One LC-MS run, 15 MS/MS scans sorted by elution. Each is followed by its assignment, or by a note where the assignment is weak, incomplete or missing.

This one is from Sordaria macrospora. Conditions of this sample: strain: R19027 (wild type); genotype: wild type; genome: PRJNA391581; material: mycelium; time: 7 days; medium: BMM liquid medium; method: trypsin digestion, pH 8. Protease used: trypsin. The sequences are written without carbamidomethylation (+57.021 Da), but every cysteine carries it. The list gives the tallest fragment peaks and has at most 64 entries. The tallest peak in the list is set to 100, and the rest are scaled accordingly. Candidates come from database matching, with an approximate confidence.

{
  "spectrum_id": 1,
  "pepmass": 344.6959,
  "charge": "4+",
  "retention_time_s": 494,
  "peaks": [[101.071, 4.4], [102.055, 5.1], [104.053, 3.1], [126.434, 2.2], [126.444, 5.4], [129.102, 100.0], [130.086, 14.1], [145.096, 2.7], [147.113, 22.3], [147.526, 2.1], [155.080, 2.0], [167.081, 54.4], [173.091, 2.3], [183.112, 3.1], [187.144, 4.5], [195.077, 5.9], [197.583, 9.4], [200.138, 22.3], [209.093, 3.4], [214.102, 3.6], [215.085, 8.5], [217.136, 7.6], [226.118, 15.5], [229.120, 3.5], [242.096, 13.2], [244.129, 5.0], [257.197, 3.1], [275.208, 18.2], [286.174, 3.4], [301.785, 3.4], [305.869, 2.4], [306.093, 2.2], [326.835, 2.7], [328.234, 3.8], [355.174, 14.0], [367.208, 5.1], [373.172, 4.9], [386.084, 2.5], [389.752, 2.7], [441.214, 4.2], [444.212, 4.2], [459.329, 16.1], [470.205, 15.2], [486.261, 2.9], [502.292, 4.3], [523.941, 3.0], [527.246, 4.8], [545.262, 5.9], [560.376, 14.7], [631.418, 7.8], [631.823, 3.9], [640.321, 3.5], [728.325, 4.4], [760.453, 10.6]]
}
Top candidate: QMIDKEATIAKK (0.99)
Fragment assignments:
mz,ion
129.10,y1-18
147.11,y1
275.21,y2
459.33,y4
470.21,b4-18
560.38,y5
130.09,y1-17
242.10,b2-18
760.45,y7
631.42,y6
102.06,imm E
373.17,DKE internal
101.07,a1
728.33,b6-17
502.29,y9^2
444.21,DKEA internal
328.23,y3-18
286.17,ATI internal
104.05,imm M
257.20,y2-18

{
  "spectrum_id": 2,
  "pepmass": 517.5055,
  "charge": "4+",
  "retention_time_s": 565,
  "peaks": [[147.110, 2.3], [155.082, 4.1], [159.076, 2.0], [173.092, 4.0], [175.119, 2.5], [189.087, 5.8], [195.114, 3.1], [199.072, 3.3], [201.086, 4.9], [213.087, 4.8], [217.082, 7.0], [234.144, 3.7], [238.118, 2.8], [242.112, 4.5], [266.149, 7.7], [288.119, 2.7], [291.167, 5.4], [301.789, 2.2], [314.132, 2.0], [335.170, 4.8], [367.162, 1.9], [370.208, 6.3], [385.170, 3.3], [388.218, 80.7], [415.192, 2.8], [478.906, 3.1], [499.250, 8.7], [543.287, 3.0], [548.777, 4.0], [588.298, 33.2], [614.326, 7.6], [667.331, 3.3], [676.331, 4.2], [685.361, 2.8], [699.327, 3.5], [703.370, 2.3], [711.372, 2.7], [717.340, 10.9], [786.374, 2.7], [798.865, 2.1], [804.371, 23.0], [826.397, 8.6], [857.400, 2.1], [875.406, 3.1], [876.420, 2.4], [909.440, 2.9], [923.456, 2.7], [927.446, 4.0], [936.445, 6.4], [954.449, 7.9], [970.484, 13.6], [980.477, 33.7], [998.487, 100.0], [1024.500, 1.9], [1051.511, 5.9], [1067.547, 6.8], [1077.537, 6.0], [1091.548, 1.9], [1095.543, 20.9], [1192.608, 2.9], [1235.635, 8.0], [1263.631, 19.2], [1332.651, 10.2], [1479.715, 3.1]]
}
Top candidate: REEKAPDTAPPASEAEPGSK (0.99)
Fragment assignments:
mz,ion
998.49,b9
388.22,y4
980.48,b9-18
588.30,y6
804.37,y8
1095.54,b10
1263.63,b12
717.34,y7
1332.65,b13-18
499.25,y5-18
826.40,b7
1235.64,a12
954.45,y10-18
266.15,APP internal
614.33,b5
217.08,DT internal
1067.55,a10
370.21,y4-18
1077.54,b10-18
1051.51,y11-18
189.09,DT-28 internal
291.17,y3
201.09,EA internal
213.09,PD internal
242.11,PGS internal
155.08,PG internal
173.09,TA internal
927.45,b8
234.14,y2
699.33,y7-18
667.33,b13-17^2
199.07,DT-18 internal
385.17,APDT internal
1479.72,b14
875.41,y9
195.11,PP internal
543.29,b4
909.44,b8-18
1192.61,b11
415.19,b3
786.37,y8-18
711.37,b6
288.12,DTA internal
147.11,y1
857.40,y9-18
314.13,PDT internal
159.08,AS internal

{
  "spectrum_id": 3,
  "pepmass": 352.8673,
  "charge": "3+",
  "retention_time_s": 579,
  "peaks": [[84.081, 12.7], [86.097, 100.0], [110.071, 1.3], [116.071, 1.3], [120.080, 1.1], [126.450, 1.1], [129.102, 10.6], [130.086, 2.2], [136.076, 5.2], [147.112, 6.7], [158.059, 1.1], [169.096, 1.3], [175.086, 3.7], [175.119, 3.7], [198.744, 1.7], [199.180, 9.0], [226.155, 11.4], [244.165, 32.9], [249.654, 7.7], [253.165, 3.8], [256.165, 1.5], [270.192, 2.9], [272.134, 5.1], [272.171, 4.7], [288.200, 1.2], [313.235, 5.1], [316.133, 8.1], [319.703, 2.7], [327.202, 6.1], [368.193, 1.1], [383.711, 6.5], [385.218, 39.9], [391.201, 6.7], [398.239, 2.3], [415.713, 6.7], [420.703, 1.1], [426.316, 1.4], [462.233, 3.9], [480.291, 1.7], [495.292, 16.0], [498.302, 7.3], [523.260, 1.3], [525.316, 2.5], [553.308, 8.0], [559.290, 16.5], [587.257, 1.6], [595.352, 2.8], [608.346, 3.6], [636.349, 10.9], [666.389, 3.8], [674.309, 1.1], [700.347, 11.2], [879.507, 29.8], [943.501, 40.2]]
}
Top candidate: LLRDPAM(ox)PK (0.99)
Fragment assignments:
mz,ion
86.10,imm L/I
943.50,y8
385.22,LRD internal
244.17,y2
879.51,y8-64
559.29,y5
495.29,y5-64
84.08,imm K-17
226.16,y2-18
129.10,y1-18
199.18,a2
316.13,PAM(ox) internal
249.65,b4^2
498.30,b4
391.20,y3
415.71,y7^2
147.11,y1
383.71,y7-64^2
327.20,y3-64
272.13,RD internal
462.23,y4
666.39,b6
270.19,LR internal
595.35,b5
398.24,y4-64
130.09,y1-17
480.29,b4-18
169.10,PA internal
674.31,y6

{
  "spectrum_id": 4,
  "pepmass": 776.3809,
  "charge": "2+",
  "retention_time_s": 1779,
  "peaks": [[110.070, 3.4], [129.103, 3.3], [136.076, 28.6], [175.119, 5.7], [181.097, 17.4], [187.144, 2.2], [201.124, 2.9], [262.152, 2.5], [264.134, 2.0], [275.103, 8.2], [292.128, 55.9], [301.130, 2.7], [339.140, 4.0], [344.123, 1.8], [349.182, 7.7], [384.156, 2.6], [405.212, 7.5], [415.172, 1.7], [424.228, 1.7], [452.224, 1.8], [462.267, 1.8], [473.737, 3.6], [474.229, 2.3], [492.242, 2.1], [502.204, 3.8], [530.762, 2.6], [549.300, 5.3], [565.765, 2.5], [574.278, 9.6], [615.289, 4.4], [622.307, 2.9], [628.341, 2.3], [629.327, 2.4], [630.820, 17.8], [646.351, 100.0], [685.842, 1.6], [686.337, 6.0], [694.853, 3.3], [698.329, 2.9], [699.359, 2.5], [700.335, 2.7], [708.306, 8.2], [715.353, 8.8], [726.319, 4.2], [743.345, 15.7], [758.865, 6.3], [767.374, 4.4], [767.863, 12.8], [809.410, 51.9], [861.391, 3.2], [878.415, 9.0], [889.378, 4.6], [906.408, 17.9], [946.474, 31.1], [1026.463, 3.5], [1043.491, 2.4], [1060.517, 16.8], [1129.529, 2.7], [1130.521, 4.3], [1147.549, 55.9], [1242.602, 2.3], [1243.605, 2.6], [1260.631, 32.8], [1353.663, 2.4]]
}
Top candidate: YQISNHYPSLSSR (0.99)
Fragment assignments:
mz,ion
646.35,y6
292.13,b2
1147.55,y10
809.41,y7
1260.63,y11
946.47,y8
136.08,imm Y
906.41,b7
630.82,y11^2
1060.52,y9
743.35,b6
767.86,prec-17^2
574.28,y10^2
878.42,a7
715.35,a6
275.10,b2-17
349.18,y3
405.21,b3
686.34,y12-17^2
175.12,y1
549.30,y5
889.38,b7-17
767.37,prec-18^2
1130.52,y10-17
726.32,b6-17
339.14,SNH internal
502.20,SNHY internal
473.74,y8^2
110.07,imm H
694.85,y12^2
201.12,IS internal
622.31,y11-17^2
1129.53,y10-18
301.13,HY internal
530.76,y9^2
1243.61,y11-17
262.15,y2
565.77,y10-17^2
1043.49,y9-17
629.33,y6-17
474.23,b4-18
628.34,y6-18
492.24,b4
264.13,a2
462.27,y4
452.22,ISNH internal
415.17,NHY internal
685.84,y12-18^2

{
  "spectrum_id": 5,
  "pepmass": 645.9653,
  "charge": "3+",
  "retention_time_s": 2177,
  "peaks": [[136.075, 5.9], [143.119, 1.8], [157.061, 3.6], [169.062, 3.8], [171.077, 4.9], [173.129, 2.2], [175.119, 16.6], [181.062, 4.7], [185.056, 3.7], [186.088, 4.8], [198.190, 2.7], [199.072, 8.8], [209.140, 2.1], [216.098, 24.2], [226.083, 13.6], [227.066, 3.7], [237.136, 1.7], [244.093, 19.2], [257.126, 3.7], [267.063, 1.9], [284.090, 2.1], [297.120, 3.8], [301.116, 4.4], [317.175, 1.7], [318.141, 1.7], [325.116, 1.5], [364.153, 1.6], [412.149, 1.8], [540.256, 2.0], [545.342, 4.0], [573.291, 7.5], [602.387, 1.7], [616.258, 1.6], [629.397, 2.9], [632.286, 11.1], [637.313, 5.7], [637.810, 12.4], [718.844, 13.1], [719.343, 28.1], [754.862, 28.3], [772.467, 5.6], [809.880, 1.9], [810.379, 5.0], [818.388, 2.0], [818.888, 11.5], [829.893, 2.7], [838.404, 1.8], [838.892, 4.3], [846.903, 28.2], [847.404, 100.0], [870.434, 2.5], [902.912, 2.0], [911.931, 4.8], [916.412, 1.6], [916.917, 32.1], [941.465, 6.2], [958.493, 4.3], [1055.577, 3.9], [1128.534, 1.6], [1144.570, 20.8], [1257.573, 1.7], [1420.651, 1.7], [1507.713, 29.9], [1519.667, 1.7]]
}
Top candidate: NEGQAYEWAVRPCAER (0.99)
Fragment assignments:
mz,ion
1507.71,y12
846.90,y14^2
216.10,a2
1144.57,y9
244.09,b2
175.12,y1
226.08,b2-18
718.84,y11^2
632.29,y5
941.47,y8-17
136.08,imm Y
637.31,y10^2
301.12,b3
958.49,y8
227.07,b2-17
257.13,GQA internal
870.43,y7-17
284.09,b3-17
818.39,y13^2
902.91,y15-17^2
809.88,y13-17^2
412.15,b4-17
364.15,AYE internal

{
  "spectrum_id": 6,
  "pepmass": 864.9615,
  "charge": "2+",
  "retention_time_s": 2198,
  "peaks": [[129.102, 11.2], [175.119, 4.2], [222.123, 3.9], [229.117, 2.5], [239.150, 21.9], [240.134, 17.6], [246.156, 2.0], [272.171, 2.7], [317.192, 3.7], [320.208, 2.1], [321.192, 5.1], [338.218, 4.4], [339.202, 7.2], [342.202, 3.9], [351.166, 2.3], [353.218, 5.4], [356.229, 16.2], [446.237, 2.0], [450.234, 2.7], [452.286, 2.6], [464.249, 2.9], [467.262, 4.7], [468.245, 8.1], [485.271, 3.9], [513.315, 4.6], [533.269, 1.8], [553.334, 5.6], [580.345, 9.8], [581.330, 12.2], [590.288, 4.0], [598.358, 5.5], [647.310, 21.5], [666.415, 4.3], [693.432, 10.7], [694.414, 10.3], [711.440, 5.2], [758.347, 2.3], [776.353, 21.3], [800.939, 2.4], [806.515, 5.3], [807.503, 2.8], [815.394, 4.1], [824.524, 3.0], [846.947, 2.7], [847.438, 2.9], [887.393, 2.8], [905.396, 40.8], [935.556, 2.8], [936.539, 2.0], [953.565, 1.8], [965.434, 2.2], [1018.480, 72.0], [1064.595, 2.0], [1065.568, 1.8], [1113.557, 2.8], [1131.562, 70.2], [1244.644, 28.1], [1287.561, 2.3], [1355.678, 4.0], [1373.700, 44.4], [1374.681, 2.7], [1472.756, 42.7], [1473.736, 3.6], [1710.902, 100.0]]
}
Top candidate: QKVEIILEEGGSEAAR (0.99)
Fragment assignments:
mz,ion
1018.48,y10
1131.56,y11
1373.70,y13
1472.76,y14
905.40,y9
1244.64,y12
239.15,b2-18
647.31,y7
776.35,y8
240.13,b2-17
356.23,b3
581.33,b5-17
693.43,b6-18
694.41,b6-17
580.35,b5-18
468.25,b4-17
339.20,b3-17
598.36,b5
806.52,b7-18
711.44,b6
467.26,b4-18
338.22,b3-18
175.12,y1
1355.68,y13-18
590.29,y6
485.27,b4
342.20,VEI internal
317.19,y3
824.52,b7
1113.56,y11-18
887.39,y9-18
807.50,b7-17
935.56,b8-18
229.12,VE internal
758.35,y8-18
246.16,y2
1064.60,b9-18
446.24,y4
936.54,b8-17
953.57,b8
533.27,y5

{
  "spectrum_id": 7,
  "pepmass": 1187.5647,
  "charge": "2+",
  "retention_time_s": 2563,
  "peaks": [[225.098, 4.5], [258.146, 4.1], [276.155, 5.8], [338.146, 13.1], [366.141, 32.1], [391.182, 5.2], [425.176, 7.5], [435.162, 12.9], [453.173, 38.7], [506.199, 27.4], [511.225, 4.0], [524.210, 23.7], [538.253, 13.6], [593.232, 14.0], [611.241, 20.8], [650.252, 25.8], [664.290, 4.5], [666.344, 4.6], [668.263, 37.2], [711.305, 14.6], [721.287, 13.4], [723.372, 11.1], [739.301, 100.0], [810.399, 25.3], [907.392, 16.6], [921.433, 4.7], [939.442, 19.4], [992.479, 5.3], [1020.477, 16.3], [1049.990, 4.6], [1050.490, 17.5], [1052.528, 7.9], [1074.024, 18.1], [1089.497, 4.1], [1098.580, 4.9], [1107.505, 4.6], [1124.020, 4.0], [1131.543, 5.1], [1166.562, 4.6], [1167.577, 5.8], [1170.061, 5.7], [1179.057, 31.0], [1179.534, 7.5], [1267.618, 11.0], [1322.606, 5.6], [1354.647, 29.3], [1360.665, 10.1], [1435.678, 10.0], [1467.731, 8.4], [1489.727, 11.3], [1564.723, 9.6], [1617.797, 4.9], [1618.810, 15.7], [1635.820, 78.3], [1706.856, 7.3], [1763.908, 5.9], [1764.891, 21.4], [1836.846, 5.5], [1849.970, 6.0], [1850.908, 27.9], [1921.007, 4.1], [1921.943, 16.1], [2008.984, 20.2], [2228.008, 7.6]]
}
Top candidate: (ac)-ADHSASGAPALSTNIESGKFDEK (0.99)
Fragment assignments:
mz,ion
739.30,b8
1635.82,y15
453.17,b4
668.26,b7
366.14,b3
1179.06,prec-17^2
1354.65,y12
1850.91,y18
506.20,b5-18
650.25,b7-18
810.40,y7
524.21,b5
611.24,b6
2008.98,y20
939.44,y8
907.39,b10
1020.48,b11
1921.94,y19
1618.81,y15-17
711.31,a8
593.23,b6-18
538.25,y4
721.29,b8-18
338.15,a3
435.16,b4-18
723.37,y6
1267.62,y11
1435.68,b15
1564.72,b16
1467.73,y13
1052.53,y9
2228.01,b22
425.18,a4
1706.86,y16
276.16,y2
1322.61,b14
992.48,b20^2
391.18,y3
1617.80,y15-18
921.43,y8-18
1049.99,b21^2
1166.56,y10
1107.51,b12
666.34,y5
225.10,HS internal
1089.50,b12-18
258.15,y2-18

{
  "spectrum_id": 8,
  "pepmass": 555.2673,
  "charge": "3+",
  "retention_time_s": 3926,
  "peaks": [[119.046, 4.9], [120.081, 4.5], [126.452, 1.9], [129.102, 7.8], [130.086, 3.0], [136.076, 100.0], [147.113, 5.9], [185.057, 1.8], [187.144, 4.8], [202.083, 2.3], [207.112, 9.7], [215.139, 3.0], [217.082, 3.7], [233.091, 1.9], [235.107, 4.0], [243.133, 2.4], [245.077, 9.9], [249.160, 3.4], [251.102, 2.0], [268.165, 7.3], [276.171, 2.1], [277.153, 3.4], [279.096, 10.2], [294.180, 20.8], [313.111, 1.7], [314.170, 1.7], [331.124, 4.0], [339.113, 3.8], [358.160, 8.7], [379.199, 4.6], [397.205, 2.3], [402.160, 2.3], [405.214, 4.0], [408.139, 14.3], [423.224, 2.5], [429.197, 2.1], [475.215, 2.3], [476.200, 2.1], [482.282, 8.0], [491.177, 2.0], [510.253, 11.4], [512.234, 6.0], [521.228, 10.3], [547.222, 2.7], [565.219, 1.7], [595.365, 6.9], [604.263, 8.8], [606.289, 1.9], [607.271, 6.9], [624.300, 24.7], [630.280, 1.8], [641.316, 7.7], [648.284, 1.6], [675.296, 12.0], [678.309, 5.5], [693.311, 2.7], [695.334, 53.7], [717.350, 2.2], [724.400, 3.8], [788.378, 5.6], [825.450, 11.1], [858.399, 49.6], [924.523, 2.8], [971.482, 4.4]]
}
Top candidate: YDELATLYANSEFK (0.99)
Fragment assignments:
mz,ion
136.08,imm Y
695.33,y6
858.40,y7
624.30,y5
294.18,y2
408.14,b3
675.30,b6-18
510.25,y4
521.23,b4
279.10,b2
245.08,DE internal
207.11,YA-28 internal
358.16,DEL internal
129.10,y1-18
607.27,y5-17
147.11,y1
788.38,b7-18
678.31,y6-17
187.14,TL-28 internal
120.08,imm F
971.48,y8
235.11,YA internal
405.21,y3-18
331.12,NSE internal
217.08,SE internal
277.15,y2-17
130.09,y1-17
215.14,TL internal
693.31,b6
423.22,y3
243.13,EL internal
202.08,NS internal
402.16,ANSE internal
429.20,DELA internal
276.17,y2-18
251.10,a2
606.29,y5-18
313.11,NSE-18 internal
314.17,ELA internal

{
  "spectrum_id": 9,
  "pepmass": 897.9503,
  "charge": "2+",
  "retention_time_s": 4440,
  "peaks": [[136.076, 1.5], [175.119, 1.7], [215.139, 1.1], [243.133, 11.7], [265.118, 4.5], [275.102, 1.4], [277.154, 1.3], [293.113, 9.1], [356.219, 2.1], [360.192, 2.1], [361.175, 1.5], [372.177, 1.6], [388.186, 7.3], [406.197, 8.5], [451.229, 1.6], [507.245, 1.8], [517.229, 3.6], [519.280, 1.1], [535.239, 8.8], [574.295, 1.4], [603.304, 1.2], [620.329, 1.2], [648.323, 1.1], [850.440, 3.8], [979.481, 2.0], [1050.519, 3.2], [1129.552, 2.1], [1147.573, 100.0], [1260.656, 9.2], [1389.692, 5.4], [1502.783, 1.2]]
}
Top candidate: EYLEIPAETNAIFER (0.99)
Fragment assignments:
mz,ion
1147.57,y10
243.13,LE internal
1260.66,y11
293.11,b2
535.24,b4
406.20,b3
388.19,b3-18
1389.69,y12
265.12,a2
850.44,y7
517.23,b4-18
1050.52,y9
356.22,LEI internal
1129.55,y10-18
979.48,y8
507.25,a4
175.12,y1
451.23,y3
136.08,imm Y
275.10,b2-18
574.30,y10^2
277.15,YL internal
1502.78,y13
620.33,a5
519.28,YLEI internal
648.32,b5
215.14,LE-28 internal

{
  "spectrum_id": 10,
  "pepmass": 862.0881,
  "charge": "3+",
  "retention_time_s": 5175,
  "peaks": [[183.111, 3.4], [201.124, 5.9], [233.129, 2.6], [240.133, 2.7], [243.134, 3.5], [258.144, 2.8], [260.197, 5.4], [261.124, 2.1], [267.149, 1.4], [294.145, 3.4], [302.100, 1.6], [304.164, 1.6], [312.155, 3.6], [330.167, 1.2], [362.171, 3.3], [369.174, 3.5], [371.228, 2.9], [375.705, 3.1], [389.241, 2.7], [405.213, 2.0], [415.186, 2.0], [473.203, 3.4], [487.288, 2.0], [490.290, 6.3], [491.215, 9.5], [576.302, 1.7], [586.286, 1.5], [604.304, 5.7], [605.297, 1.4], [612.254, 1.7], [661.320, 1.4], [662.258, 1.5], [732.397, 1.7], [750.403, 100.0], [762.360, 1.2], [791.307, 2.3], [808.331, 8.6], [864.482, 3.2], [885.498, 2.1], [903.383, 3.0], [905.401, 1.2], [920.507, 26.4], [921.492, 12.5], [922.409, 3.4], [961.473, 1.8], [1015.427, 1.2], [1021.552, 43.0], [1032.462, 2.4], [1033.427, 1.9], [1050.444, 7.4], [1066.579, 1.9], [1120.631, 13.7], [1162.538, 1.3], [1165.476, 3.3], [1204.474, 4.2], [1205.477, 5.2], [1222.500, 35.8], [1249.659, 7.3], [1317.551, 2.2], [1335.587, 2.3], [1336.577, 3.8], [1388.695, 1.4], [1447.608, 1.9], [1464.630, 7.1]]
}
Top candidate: FGVTCNELEDGIEVTGIPYTELK (0.99)
Fragment assignments:
mz,ion
750.40,y6
1021.55,y9
1222.50,b11
920.51,y8
1120.63,y10
491.22,PYTE internal
808.33,b7
1050.44,b9
1249.66,y11
1464.63,b13
490.29,y4
201.12,VT internal
260.20,y2
1205.48,b11-17
1204.47,b11-18
312.16,EVT-18 internal
243.13,EL internal
183.11,VT-18 internal
362.17,PYT internal
1165.48,b10
375.71,y6^2
371.23,y3-18
258.14,GVT internal
240.13,GVT-18 internal
389.24,y3
233.13,PY-28 internal
1032.46,b9-18
791.31,b7-17
1335.59,b12
261.12,PY internal
405.21,b4
1033.43,b9-17
1447.61,b13-17
732.40,y6-18
302.10,EDG internal
304.16,b3
662.26,b6-17
330.17,EVT internal

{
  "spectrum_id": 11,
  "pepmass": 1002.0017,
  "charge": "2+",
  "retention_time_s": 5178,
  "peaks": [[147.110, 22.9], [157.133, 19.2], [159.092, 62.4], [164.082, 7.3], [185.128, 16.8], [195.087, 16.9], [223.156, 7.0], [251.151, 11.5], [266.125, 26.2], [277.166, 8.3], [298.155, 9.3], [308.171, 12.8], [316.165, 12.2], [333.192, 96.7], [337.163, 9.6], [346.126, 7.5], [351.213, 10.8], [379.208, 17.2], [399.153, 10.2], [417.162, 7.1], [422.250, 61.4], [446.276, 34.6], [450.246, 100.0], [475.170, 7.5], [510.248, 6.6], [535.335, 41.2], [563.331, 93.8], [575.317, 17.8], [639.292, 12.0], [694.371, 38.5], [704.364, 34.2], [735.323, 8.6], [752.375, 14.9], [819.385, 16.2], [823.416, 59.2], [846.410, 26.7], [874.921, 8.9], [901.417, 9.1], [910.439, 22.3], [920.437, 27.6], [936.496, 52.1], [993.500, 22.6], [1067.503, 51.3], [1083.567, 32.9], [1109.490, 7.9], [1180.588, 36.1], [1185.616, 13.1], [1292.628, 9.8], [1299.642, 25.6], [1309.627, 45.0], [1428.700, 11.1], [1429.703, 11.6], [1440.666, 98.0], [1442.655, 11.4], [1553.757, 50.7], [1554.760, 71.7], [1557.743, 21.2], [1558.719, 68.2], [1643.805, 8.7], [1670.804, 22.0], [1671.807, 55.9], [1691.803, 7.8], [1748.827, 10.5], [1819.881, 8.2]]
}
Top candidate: AIAGHLMELFTDEELWK (0.99)
Fragment assignments:
mz,ion
450.25,b5
1440.67,y11
333.19,y2
563.33,b6
1554.76,y12+i
159.09,imm W
422.25,a5
823.42,b8
936.50,b9
1067.50,y8
1553.76,y12
1309.63,y10
535.34,a6
694.37,b7
1180.59,y9
446.28,y3
704.36,y5
1083.57,b10
920.44,y7
266.13,AGH internal
1299.64,b12
1670.80,b15
157.13,a2
575.32,y4
379.21,IAGH internal
195.09,GH internal
185.13,b2
819.39,y6
308.17,GHL internal
316.17,y2-17
251.15,HL internal
901.42,y15-17^2
346.13,TDE internal
475.17,TDEE internal
223.16,HL-28 internal

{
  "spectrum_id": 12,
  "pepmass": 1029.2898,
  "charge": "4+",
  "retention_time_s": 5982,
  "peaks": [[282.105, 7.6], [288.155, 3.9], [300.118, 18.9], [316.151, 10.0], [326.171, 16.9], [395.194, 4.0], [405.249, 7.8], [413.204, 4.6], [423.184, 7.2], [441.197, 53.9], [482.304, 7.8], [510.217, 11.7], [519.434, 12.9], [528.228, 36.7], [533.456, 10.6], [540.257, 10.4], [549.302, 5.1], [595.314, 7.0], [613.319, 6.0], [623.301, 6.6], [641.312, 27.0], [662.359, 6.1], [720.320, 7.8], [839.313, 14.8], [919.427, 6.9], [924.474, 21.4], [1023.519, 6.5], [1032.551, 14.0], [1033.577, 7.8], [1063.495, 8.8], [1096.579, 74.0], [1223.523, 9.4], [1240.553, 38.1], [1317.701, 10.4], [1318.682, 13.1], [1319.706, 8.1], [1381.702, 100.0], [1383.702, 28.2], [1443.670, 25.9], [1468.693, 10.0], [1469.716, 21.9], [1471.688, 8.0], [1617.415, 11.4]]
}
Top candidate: IDSPDLDVTPDSVLILQHIGPIGLHSPGMPEAGM(ox)IPIPR (0.60)
Fragment assignments:
mz,ion
1381.70,y13
1096.58,y10
441.20,PDLD internal
528.23,b5
641.31,b6
300.12,DSP internal
326.17,PDL internal
510.22,b5-18
1317.70,y13-64
316.15,b3
482.30,y4
623.30,b6-18
613.32,a6
413.20,b4
395.19,b4-18
288.16,a3

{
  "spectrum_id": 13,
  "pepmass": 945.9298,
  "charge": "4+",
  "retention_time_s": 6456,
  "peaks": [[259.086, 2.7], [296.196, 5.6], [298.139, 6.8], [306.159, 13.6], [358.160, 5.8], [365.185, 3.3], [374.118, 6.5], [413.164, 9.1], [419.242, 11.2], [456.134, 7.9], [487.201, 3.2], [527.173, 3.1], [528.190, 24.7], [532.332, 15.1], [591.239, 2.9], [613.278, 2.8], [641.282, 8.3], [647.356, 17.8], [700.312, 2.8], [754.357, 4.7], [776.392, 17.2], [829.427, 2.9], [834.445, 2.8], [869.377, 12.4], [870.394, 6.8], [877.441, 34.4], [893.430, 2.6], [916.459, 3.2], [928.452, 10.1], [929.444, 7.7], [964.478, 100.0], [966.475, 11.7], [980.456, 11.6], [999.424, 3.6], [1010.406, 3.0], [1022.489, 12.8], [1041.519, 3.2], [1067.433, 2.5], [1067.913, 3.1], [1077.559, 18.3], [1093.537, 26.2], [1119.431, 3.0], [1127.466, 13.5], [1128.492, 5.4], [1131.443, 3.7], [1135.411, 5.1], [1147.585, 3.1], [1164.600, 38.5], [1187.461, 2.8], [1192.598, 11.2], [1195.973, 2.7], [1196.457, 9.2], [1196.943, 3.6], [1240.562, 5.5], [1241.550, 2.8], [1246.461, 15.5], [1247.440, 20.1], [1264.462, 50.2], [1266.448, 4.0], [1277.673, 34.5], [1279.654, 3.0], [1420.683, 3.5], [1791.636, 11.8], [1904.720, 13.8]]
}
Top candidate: EGDGDAEM(ox)KDAEPEADDILDEEILSLSTEDILMR (0.90)
Fragment assignments:
mz,ion
964.48,y8
1264.46,b12
1164.60,y10
1277.67,y11
877.44,y7
528.19,PEADD internal
1247.44,b12-17
1077.56,y9
647.36,y5
776.39,y6
1246.46,b12-18
532.33,y4
1904.72,b18
306.16,y2
1791.64,b17
419.24,y3
413.16,DAEP internal
456.13,b5-18
298.14,AEP internal
374.12,DEE internal
358.16,LDE internal
1135.41,b11
1131.44,b21^2
487.20,LDEE internal
1147.59,y10-17
527.17,b6-18
1187.46,b22-17^2
1195.97,b22^2

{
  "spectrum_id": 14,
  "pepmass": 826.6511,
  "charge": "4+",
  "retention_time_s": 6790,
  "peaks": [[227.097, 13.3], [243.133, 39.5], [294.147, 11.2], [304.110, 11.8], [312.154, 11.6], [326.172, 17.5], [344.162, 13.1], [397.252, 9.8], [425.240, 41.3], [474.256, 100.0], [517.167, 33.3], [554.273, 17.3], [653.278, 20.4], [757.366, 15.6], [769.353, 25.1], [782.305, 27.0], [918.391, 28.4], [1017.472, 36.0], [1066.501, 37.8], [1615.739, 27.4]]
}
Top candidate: (pyro)-QSILEPEPEAEEPVM(ox)LPLDAVVDDDVPTEK (0.60)
Fragment assignments:
mz,ion
474.26,y4
425.24,b4
243.13,LE internal
1017.47,y9
918.39,y8
653.28,PEPEAE internal
326.17,EPV internal
554.27,b5
344.16,PVM(ox) internal
312.15,b3
294.15,b3-18

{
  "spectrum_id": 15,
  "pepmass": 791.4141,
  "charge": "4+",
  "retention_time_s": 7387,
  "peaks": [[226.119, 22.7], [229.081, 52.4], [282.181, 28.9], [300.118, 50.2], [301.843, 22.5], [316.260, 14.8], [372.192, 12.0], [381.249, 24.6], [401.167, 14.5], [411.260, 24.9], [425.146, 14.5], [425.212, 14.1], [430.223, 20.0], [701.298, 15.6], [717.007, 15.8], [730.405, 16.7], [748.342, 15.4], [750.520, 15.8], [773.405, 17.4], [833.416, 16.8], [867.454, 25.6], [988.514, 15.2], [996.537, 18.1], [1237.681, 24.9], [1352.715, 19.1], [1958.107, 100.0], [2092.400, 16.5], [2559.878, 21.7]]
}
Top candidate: (ac)-ADATNANDELFPIAVLIDELKHDEVVLR (0.90)
Fragment assignments:
mz,ion
229.08,b2
300.12,b3
282.18,PIA internal
867.45,y7
1237.68,y10
381.25,PIAV internal
1352.72,y11
730.41,y6
401.17,b4